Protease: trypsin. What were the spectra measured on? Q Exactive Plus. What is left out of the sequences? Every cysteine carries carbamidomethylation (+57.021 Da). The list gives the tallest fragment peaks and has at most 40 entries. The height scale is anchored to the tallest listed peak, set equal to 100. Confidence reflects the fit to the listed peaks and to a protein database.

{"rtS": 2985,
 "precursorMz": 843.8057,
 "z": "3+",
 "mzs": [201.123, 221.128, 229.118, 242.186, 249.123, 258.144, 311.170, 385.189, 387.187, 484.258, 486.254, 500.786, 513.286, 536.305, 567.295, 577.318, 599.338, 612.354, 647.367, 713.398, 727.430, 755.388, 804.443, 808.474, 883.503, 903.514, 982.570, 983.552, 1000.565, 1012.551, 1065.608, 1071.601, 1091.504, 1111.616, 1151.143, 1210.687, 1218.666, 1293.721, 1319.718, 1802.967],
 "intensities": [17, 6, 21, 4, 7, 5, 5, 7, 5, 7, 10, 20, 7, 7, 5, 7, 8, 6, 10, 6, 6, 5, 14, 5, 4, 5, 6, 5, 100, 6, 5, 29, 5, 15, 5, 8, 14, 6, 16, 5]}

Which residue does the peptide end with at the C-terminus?
K, that is, lysine.

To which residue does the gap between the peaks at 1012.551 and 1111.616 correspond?
The gap amounts to 99.065; the matching residue is valine (V) at residue mass 99.068.

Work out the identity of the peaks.
* 201.123 = a2
* 221.128 = internal TF-CO
* 229.118 = b2
* 242.186 = internal LK
* 249.123 = internal TF
* 258.144 = internal TGV
* 311.170 = internal PVN
* 385.189 = internal PGMV
* 387.187 = b4
* 484.258 = internal PGMVV
* 486.254 = b5
* 500.786 = y9++
* 536.305 = y10++
* 577.318 = y5
* 599.338 = b6
* 647.367 = b13-H2O++
* 727.430 = b7
* 804.443 = y7
* 903.514 = y8
* 1000.565 = y9
* 1012.551 = b10
* 1071.601 = y10
* 1111.616 = b11
* 1151.143 = y22++
* 1210.687 = b12
* 1218.666 = y11
* 1293.721 = b13-H2O
* 1319.718 = y12
* 1802.967 = y17

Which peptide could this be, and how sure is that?
VETGVLKPGMVVTFAPVNLTTEVK
P(correct): 99%
Alternatives: -